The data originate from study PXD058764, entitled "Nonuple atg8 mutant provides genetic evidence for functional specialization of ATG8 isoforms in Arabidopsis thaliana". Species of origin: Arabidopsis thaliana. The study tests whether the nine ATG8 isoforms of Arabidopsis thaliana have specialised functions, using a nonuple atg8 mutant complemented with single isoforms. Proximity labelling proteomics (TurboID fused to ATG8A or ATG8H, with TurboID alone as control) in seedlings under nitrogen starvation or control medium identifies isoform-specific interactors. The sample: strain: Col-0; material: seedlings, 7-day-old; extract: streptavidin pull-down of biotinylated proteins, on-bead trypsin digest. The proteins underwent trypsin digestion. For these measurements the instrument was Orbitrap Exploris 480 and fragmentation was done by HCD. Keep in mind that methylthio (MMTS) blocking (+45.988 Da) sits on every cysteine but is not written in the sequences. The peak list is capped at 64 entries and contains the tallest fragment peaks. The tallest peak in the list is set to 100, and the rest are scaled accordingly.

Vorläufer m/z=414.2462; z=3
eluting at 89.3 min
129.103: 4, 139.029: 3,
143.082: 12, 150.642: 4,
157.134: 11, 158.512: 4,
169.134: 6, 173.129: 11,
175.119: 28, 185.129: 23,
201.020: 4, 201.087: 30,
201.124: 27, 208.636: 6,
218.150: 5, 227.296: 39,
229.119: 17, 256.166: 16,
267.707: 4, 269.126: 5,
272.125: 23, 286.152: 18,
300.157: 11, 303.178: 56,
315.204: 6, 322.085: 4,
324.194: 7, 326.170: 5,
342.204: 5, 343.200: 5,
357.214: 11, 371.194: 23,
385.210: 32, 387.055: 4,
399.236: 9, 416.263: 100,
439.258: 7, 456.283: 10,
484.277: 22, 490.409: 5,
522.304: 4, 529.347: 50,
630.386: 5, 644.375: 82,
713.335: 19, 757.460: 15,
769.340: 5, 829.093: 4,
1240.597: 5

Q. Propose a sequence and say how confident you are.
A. LAAEVLDIIQR
Confidence: 0.99
Other candidates: none in contention

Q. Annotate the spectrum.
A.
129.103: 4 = none, 139.029: 3 = none,
143.082: 12 = int(AA), 150.642: 4 = none,
157.134: 11 = a2, 158.512: 4 = none,
169.134: 6 = none, 173.129: 11 = none,
175.119: 28 = y1, 185.129: 23 = b2,
201.020: 4 = none, 201.087: 30 = int(AE),
201.124: 27 = int(EV-CO), 208.636: 6 = y3^2,
218.150: 5 = none, 227.296: 39 = none,
229.119: 17 = int(EV), 256.166: 16 = b3,
267.707: 4 = none, 269.126: 5 = none,
272.125: 23 = int(AAE), 286.152: 18 = y2-NH3,
300.157: 11 = int(AEV), 303.178: 56 = y2,
315.204: 6 = none, 322.085: 4 = none,
324.194: 7 = int(EVL-H2O), 326.170: 5 = none,
342.204: 5 = int(EVL), 343.200: 5 = none,
357.214: 11 = a4, 371.194: 23 = int(AAEV),
385.210: 32 = b4, 387.055: 4 = none,
399.236: 9 = y3-NH3, 416.263: 100 = y3,
439.258: 7 = none, 456.283: 10 = a5,
484.277: 22 = b5, 490.409: 5 = none,
522.304: 4 = none, 529.347: 50 = y4,
630.386: 5 = none, 644.375: 82 = y5,
713.335: 19 = none, 757.460: 15 = y6,
769.340: 5 = none, 829.093: 4 = none,
1240.597: 5 = none

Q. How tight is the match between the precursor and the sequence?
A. The theoretical m/z is 414.2468, which gives an error of -1.5 ppm.

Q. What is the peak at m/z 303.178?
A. It is y2 at m/z 303.178: the last 2 residues (QR), charge 1+.